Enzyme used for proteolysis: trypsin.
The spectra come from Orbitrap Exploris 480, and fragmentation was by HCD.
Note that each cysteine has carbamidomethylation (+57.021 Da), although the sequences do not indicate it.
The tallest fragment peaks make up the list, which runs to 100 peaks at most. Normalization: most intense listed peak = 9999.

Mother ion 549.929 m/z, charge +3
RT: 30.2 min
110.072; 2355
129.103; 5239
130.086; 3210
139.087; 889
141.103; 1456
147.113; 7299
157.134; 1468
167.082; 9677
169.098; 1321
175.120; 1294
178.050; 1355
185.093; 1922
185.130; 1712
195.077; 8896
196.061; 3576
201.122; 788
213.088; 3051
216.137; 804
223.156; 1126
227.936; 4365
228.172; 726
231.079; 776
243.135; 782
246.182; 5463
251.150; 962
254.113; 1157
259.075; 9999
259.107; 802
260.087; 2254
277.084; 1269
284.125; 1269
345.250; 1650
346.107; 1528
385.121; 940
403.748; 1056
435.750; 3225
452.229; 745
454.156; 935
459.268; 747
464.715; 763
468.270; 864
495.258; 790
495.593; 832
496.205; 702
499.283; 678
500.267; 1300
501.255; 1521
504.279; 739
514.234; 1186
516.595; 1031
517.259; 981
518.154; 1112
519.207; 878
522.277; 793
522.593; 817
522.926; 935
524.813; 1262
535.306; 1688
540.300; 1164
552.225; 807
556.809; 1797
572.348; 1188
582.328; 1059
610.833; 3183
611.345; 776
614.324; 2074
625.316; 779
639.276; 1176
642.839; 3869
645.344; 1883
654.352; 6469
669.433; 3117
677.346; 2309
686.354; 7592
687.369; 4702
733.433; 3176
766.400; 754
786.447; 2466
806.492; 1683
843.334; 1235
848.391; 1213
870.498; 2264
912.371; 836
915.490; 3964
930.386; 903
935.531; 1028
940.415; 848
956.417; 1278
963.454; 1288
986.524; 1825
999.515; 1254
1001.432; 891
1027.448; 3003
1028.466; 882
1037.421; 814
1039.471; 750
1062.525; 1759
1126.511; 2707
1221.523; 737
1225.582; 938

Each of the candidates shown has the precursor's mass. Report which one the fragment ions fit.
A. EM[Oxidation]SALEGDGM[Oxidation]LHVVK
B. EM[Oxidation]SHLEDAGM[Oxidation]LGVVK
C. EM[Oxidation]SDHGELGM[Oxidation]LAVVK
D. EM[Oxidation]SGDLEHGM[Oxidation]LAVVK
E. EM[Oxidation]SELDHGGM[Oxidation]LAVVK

D
Count of matched b and y ions: 6 for A, 6 for B, 7 for C, 13 for D and 7 for E.

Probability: 99%
Interpreted peaks:
ion	m/z
b2-H2O	259.075
y13^2+	686.354
y1	147.113
y13-CH4SO^2+	654.352
y2	246.182
y1-H2O	129.103
y12^2+	642.839
y8^2+	435.750
y1-NH3	130.086
y12-CH4SO^2+	610.833
y7	733.433
y7-CH4SO	669.433
b2-CH4SO	213.088
Imm-H	110.072
y13-H2O^2+	677.346
y8	870.498
int. SGD	260.087
y11^2+	614.324
y10^2+	556.809
y8-CH4SO	806.492
y3	345.250
b3-H2O	346.107
y9^2+	500.267
b2	277.084
y10-CH4SO^2+	524.813
y9	999.515
b5-H2O	518.154
y11-CH4SO^2+	582.328
y8-CH4SO^2+	403.748
y9-CH4SO	935.531
y9-CH4SO^2+	468.270
y2-H2O	228.172
Probably mixed in: IAEVDAQVVR, 2+, precursor 550.31. Ions: y1 175.120, b2 185.130, y5 572.348, y7 786.447, y8 915.490, y9 986.524